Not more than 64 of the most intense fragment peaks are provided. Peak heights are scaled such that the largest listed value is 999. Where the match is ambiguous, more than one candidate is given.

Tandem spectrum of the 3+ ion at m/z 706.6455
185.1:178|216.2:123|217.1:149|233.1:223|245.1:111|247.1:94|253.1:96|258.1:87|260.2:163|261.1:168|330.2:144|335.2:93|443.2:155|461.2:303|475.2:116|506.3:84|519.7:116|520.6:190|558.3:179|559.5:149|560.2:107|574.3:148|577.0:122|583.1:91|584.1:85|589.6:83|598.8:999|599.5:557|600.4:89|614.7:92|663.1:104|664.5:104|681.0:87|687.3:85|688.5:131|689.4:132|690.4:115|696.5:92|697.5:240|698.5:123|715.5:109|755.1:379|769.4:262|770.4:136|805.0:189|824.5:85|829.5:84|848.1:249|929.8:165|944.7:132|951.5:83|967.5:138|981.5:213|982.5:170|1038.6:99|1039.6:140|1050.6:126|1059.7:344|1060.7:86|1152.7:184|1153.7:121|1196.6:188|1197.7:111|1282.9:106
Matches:
1) EMYSVFNEHPDPNPDAQK | 99%
Molecular formula: C92H132N24O32S; Mass error: -0.6 ppm; Bond coverage: 7 of 17; Neutral mass: 2116.915 Da; Residues whose order the peaks leave open: E1-M2, S4-V5, F6-H9, P10-D11, P12-N13, D15-K18
Marked peaks: 233.1 (a2); 258.1 (y2-NH3); 261.1 (b2); 461.2 (y4); 558.3 (y5); 755.1 (y13²⁺); 769.4 (y7); 770.4 (y7 iso1); 829.5 (b14²⁺); 848.1 (y15²⁺); 929.8 (y16²⁺); 981.5 (y9); 982.5 (y9 iso1)

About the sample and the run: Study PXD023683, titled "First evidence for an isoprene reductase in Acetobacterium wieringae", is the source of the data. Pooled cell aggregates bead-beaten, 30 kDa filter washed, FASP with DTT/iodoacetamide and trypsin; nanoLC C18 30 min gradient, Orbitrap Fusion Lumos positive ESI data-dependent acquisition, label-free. Protein digestion was performed with trypsin. Instrument: Orbitrap Fusion Lumos, HCD. The fragment scans are low resolution (about ±0.5 m/z).